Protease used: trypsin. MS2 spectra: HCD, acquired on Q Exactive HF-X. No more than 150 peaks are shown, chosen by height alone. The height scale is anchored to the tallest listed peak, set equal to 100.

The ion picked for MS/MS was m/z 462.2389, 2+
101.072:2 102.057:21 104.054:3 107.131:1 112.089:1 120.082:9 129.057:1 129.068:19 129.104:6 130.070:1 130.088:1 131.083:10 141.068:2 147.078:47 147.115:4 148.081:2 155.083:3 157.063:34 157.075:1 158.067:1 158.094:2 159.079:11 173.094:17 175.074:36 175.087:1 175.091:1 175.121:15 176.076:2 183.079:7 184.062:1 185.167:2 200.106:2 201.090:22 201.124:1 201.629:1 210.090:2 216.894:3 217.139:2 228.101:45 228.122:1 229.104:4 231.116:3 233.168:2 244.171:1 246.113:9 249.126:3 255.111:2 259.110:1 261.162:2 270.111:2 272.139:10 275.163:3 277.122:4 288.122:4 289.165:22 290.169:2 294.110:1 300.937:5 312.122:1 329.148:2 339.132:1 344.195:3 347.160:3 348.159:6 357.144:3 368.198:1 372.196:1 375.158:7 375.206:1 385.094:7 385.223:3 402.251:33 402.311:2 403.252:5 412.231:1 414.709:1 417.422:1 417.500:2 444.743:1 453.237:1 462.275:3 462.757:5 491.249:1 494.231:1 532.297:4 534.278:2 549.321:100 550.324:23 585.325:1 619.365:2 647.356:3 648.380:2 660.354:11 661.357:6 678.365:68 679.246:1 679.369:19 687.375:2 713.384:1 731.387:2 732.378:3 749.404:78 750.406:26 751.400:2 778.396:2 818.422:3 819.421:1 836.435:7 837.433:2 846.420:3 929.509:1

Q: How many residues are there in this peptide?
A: It has 8 residues.

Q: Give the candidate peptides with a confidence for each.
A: SSAEFINR (0.99)

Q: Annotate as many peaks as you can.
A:
549.321 → y4
749.404 → y6
678.365 → y5
147.078 → a2
228.101 → b3-H2O
175.074 → b2
157.063 → b2-H2O
402.251 → y3
750.406 → y6 iso1
550.324 → y4 iso1
289.165 → y2
201.090 → internal AE
102.057 → immonium E
679.369 → y5 iso1
173.094 → internal AE-CO
175.121 → y1
159.079 → internal SA
660.354 → y5-H2O
131.083 → internal SA-CO
272.139 → y2-NH3
120.082 → immonium F
246.113 → b3
836.435 → y7
183.079 → internal AE-H2O
375.158 → b4
348.159 → internal AEF
661.357 → y5-H2O iso1
403.252 → y3 iso1
288.122 → internal SAE
532.297 → y4-NH3
277.122 → internal EF
229.104 → b3-H2O iso1
385.223 → y3-NH3
275.163 → y4++
357.144 → b4-H2O
249.126 → internal EF-CO
818.422 → y7-H2O
347.160 → a4
732.378 → y6-NH3
290.169 → y2 iso1
233.168 → internal FI-CO
837.433 → y7 iso1
261.162 → internal FI
158.094 → y1-NH3
731.387 → y6-H2O
270.111 → internal SAE-H2O
141.068 → internal SA-H2O
148.081 → a2 iso1
453.237 → p-H2O++
375.206 → y6++
819.421 → y7-H2O iso1
259.110 → internal EF-H2O
112.089 → immonium R-NH3
158.067 → b2-H2O iso1

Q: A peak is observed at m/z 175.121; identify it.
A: The ion observed at m/z 175.121 is y1. It represents the last residue (R), charge 1+.

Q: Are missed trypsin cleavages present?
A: No missed sites.

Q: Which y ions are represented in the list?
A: y1, y2, y3, y4, y5, y6 and y7.

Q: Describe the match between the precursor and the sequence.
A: Calc. m/z 462.2327, error +13.4 ppm.